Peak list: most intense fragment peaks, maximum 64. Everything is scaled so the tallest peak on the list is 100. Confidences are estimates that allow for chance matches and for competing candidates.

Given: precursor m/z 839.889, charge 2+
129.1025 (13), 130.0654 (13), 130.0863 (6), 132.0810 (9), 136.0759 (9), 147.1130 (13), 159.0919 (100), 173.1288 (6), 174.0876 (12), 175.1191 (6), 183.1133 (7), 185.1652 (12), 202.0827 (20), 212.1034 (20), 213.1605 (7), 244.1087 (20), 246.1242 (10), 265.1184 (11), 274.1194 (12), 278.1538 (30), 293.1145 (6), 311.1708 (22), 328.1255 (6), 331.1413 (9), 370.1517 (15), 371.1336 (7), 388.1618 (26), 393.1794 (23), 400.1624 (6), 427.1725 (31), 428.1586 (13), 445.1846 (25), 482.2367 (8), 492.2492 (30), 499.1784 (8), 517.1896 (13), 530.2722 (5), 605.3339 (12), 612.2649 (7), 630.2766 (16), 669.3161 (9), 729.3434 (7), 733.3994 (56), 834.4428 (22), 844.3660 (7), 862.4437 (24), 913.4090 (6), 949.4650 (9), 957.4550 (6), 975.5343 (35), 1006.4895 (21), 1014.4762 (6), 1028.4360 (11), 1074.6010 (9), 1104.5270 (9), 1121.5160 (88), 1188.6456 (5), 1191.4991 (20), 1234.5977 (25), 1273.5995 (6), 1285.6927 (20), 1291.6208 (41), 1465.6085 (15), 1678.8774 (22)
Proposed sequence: NSWGIN[+0.9840]GDTGAIVDMK, probability 99%
Mods: deamidation on N6; Molecular formula: C71H111N19O26S; Share of listed intensity explained: 64%; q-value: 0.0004; Protein's organism: Sordaria macrospora; Precursor neutral mass: 1677.763 Da; Residues the ladder does not order: N1-S2, G10-A11
Fragment ions:
129.1025 13 y1-H2O
130.0654 13 none
130.0863 6 y1-NH3
132.0810 9 none
136.0759 9 none
147.1130 13 y1
159.0919 100 imm(W)
173.1288 6 none
174.0876 12 a2
175.1191 6 none
183.1133 7 none
185.1652 12 internal IV-CO
202.0827 20 b2
212.1034 20 none
213.1605 7 internal IV
244.1087 20 internal WG
246.1242 10 internal SW-CO
265.1184 11 none
274.1194 12 internal SW
278.1538 30 y2
293.1145 6 none
311.1708 22 none
328.1255 6 none
331.1413 9 internal SWG
370.1517 15 b3-H2O
371.1336 7 b3-NH3
388.1618 26 b3
393.1794 23 y3
400.1624 6 none
427.1725 31 b4-H2O
428.1586 13 b4-NH3
445.1846 25 b4
482.2367 8 none
492.2492 30 y4
499.1784 8 none
517.1896 13 none
530.2722 5 none
605.3339 12 y5
612.2649 7 none
630.2766 16 none
669.3161 9 none
729.3434 7 none
733.3994 56 y7
834.4428 22 y8
844.3660 7 none
862.4437 24 none
913.4090 6 none
949.4650 9 y9
957.4550 6 none
975.5343 35 none
1006.4895 21 y10
1014.4762 6 none
1028.4360 11 none
1074.6010 9 none
1104.5270 9 none
1121.5160 88 y11
1188.6456 5 none
1191.4991 20 none
1234.5977 25 y12
1273.5995 6 none
1285.6927 20 none
1291.6208 41 y13
1465.6085 15 none
1678.8774 22 none

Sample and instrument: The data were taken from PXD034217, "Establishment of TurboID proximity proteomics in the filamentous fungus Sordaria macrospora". Sample origin: Sordaria macrospora. The peptides result from digestion with trypsin. MS/MS acquired on Q Exactive HF. These are deconvoluted peaks, so an ion of higher charge, the precursor included, can appear at its 1+ m/z.